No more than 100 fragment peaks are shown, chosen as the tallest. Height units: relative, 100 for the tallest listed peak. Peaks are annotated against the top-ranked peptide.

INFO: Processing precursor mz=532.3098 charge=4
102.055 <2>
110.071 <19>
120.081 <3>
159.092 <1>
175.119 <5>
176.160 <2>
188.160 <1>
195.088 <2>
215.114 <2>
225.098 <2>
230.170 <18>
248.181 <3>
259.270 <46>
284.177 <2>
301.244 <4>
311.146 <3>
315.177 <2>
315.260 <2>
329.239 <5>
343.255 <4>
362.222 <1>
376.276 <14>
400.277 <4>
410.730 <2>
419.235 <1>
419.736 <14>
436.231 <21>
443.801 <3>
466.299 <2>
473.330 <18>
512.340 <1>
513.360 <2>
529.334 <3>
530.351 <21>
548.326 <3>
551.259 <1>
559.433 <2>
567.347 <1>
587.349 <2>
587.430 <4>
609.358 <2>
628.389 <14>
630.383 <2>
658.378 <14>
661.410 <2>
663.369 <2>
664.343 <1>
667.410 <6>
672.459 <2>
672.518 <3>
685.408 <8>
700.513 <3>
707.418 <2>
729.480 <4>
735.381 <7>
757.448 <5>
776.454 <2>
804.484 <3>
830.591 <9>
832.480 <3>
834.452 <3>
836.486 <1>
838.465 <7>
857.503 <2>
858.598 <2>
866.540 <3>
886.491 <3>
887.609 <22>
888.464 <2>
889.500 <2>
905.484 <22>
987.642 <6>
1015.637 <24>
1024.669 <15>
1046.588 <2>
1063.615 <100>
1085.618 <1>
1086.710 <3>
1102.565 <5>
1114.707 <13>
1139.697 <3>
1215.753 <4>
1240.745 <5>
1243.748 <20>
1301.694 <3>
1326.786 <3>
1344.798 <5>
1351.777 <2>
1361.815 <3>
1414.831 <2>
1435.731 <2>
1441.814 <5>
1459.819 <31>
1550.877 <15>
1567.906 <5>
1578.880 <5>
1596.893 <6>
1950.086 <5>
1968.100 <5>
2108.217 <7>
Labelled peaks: 102.055 (imm(E)) | 110.071 (imm(H)) | 159.092 (imm(W)) | 230.170 (whole tag) | 376.276 (y1) | 443.801 (b3 2+) | 473.330 (y2) | 512.340 (y3-H2O) | 530.351 (y3) | 559.433 (a1) | 587.430 (b1) | 667.410 (y4) | 672.518 (a2) | 700.513 (b2) | 858.598 (a3) | 987.642 (a4) | 1015.637 (b4) | 1063.615 (prec 2+) | 1086.710 (a5) | 1114.707 (b5) | 1215.753 (a6) | 1243.748 (b6) | 1326.786 (b7-H2O) | 1344.798 (b7) | 1441.814 (b8-H2O) | 1459.819 (b8) | 1578.880 (b9-H2O) | 1596.893 (b9)
Likeliest peptide: (tmt)-K(tmt)IWEVETDHGPK(tmt) (near certain)
Mods: a TMT 6/10/11-plex tag on the N-terminus, a TMT 6/10/11-plex tag on K1 and a TMT 6/10/11-plex tag on K12
Share of listed intensity explained: 48%
Cleavages seen: 11 of 11
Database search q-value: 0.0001
Protein's organism: Bacillus subtilis
Order not shown by the fragments: none

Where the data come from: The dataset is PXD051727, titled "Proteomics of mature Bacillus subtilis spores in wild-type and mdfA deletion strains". Material from Bacillus subtilis PY79 was analysed. Experimental condition: strain: PY79; material: mature spores; extract: high pH reversed-phase peptide fraction; fraction: 5. The proteins were cleaved with trypsin. The spectra were recorded on Orbitrap Fusion.